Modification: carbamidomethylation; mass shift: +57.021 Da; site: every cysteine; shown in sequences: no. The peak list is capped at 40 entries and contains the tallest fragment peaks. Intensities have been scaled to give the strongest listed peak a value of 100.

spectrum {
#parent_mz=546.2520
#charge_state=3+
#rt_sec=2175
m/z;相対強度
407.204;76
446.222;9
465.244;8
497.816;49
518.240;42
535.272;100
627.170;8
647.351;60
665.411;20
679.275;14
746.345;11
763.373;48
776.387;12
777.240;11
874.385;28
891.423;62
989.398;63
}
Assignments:
mz,ion
407.204,y3 +MTR
535.272,y4 +Q
763.373,y6 +DL
465.244,b4
874.385,b7 +S(ph)LE
989.398,b8 +D
518.240,y4-NH3
746.345,y6-NH3
647.351,b6-H3PO4
776.387,b7-H3PO4
891.423,b8-H3PO4
446.222,b8-H3PO4++
Interpretation: LVHDS(ph)LEDLQMTR, very strong
Calculated mass: 1635.7328 Da
Precursor error: +0.9 ppm
Cleavages seen: 5 of 12
Precursor neutral mass: 1635.734 Da
Order not shown by the fragments: L1-D4, S5-E7, M11-R13

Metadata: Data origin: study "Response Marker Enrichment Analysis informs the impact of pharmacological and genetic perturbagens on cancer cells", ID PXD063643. The sample is from Homo sapiens. Conditions of this sample: strain: P31/FUJ; material: acute myeloid leukaemia cell line cells; health: acute myeloid leukaemia; treatment: cytarabine; dose: 2 µM; time: 2 h; extract: phosphopeptide enrichment (TiO2). Proteins were proteolysed with trypsin. Tandem mass spectra were obtained on Q Exactive.